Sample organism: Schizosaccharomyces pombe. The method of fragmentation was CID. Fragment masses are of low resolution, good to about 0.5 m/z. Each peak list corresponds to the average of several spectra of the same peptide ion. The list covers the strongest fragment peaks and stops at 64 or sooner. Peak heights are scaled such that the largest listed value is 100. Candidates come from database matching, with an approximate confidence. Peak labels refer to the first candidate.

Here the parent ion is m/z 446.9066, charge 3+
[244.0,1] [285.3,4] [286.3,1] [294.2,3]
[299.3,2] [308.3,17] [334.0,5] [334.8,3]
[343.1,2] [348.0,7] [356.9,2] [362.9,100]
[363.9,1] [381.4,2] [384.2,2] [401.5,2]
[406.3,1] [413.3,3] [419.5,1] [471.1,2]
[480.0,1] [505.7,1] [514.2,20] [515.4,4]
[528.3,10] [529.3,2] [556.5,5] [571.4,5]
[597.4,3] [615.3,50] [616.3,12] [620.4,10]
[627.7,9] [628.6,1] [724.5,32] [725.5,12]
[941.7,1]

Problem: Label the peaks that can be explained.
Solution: [(294.2, "y2 +FK"), (528.3, "y4 +FS"), (724.5, "y6 +PV"), (362.9, "y6^2"), (413.3, "y7^2 +T"), (514.2, "b4"), (615.3, "b5 +T"), (308.3, "b5^2"), (356.9, "b6^2 +P"), (529.3, "y4+i"), (616.3, "b5+i"), (725.5, "y6+i")]

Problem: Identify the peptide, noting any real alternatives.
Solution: REDLTPVFSFK (confident, 99%)

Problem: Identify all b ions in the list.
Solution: b4, b5 and b6.

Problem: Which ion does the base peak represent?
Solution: At m/z 362.9: y6^2, corresponding to the last 6 residues (PVFSFK), charge 2+.

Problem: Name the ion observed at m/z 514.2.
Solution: mz=514.2; ion=b4; description=the first 4 residues (REDL), charge 1+